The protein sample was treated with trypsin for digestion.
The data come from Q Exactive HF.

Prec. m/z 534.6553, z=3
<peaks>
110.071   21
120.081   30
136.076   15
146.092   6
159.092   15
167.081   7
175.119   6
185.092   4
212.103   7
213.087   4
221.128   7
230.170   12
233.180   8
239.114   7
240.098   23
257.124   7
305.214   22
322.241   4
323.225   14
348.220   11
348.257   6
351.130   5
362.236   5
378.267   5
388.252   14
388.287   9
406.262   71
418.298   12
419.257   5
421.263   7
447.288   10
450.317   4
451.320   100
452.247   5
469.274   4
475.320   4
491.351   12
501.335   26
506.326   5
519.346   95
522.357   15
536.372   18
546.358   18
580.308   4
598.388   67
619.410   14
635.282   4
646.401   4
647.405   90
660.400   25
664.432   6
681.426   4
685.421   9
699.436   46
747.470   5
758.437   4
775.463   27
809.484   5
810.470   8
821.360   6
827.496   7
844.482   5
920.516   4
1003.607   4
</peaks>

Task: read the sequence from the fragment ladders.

Taking the precursor at m/z 534.6553 with its charge of 3+, we get a neutral mass of 1600.944 Da.

y series, reading in from the C-terminus, initial value water plus a proton (19.018):
y1 451.320: +432.302 = K(+304.21)
y2 598.388: +147.068 = F
y3 699.436: +101.048 = T
y4 827.496: +128.060 = Q
Gap from the last y ion to MH+: 774.46 = a gap (residues unknown)

b series | from N-terminus | start H+ (1.007):
b1 406.262: +405.255 = T with the terminal +304.21
b2 519.346: +113.084 = L/I
b3 647.405: +128.059 = Q
b4 775.463: +128.058 = Q

The match is the peptide (tmtpro)-TLQQQTFK(tmtpro). Its calculated mass is 1600.943 Da. The masses do not tell L from I, so that choice is not read from the ladders.

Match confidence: 99%
Peaks accounted for: 120.081 (imm. F) | 257.124 (int(QQ)) | 305.214 (intact tag) | 378.267 (a1) | 406.262 (b1) | 451.320 (y1) | 469.274 (y5-H2O 2+) | 491.351 (a2) | 501.335 (b2-H2O) | 519.346 (b2) | 598.388 (y2) | 619.410 (a3) | 647.405 (b3) | 681.426 (y3-H2O) | 699.436 (y3) | 747.470 (a4) | 758.437 (b4-NH3) | 775.463 (b4) | 809.484 (y4-H2O) | 810.470 (y4-NH3) | 827.496 (y4)